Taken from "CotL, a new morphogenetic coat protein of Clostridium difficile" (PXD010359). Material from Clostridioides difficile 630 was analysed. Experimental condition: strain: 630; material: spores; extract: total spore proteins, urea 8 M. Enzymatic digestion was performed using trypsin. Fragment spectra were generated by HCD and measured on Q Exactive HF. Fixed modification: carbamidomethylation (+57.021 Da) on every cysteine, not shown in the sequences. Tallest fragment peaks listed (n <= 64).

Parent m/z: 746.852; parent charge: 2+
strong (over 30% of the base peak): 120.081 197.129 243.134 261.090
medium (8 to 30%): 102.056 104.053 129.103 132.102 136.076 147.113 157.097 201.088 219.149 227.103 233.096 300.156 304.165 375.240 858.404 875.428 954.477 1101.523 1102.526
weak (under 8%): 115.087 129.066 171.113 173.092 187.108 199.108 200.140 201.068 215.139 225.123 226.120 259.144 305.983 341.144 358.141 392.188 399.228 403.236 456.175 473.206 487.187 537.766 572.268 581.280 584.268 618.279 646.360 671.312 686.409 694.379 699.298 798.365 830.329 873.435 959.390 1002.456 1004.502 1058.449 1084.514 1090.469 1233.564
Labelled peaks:
132.10 → y1 +I
392.19 → y3 +ME
618.28 → y5 +PE
1090.47 → y9
157.10 → b2 +VG
304.17 → b3 +F
403.24 → b4 +V
646.36 → b6 +DK
875.43 → b8 +DN
1101.52 → b10 +PE
243.13 → y2-H2O
830.33 → y7-NH3
858.40 → b8-NH3
954.48 → b9-H2O
1084.51 → b10-NH3
129.10 → a2
375.24 → a4
199.11 → int(PE-CO)
227.10 → int(PE)
233.10 → int(EM-CO)
261.09 → int(EM)
341.14 → int(NPE)
456.18 → int(DNPE)
487.19 → int(PEME)
102.06 → immonium E
104.05 → immonium M
120.08 → immonium F
1102.53 → b10 iso1
Putative peptide: VGFVDKDNPEMEI
Match probability: 99%
Modified residues: none
Elemental formula: C65H101N15O23S
Theoretical neutral mass: 1491.6915 Da
Bonds covered: 7 of 12
Taxon: Clostridioides difficile
Residues the ladder does not order: V1-G2, D5-K6, D7-N8, P9-E10, M11-E12